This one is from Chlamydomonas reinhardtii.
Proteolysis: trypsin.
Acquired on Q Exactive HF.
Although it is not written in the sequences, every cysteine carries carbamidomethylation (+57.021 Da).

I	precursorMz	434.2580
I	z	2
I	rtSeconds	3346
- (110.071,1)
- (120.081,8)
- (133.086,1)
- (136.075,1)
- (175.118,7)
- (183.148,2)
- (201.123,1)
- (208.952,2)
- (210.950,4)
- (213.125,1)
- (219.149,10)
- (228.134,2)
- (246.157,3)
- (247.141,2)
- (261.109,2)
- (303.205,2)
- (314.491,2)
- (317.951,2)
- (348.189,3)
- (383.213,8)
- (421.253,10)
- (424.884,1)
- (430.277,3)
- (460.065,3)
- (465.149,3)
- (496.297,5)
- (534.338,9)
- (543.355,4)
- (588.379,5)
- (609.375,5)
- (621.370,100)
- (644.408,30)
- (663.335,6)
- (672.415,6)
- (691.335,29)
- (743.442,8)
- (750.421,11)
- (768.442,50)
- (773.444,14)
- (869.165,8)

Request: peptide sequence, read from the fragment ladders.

At charge 2+, a precursor m/z of 434.2580 gives a neutral mass of 866.501 Da.

Beginning at water plus a proton (19.018), read the y ions from the C-terminus:
y1 175.118: +156.100 = R
y3 421.253: +246.135 = a gap that could be F + V
y4 534.338: +113.085 = L/I
y5 621.370: +87.032 = S
y6 768.442: +147.072 = F
MH+ - last y ion: 99.07 = V

Result: VFSL<246.135>R, incomplete where a mass is shown. L = Leu or Ile.

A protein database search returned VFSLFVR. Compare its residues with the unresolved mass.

246.135: FV, 246.137 by calculation
Calculated mass 866.501 Da; observed 866.501 Da.

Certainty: highly likely, 95%
Annotated peaks: 120.081 imm(F), 175.118 y_1, 201.123 internal SL, 219.149 a_2, 247.141 b_2, 348.189 internal FSL, 421.253 y_3, 534.338 y_4, 621.370 y_5, 750.421 y_6-H2O, 768.442 y_6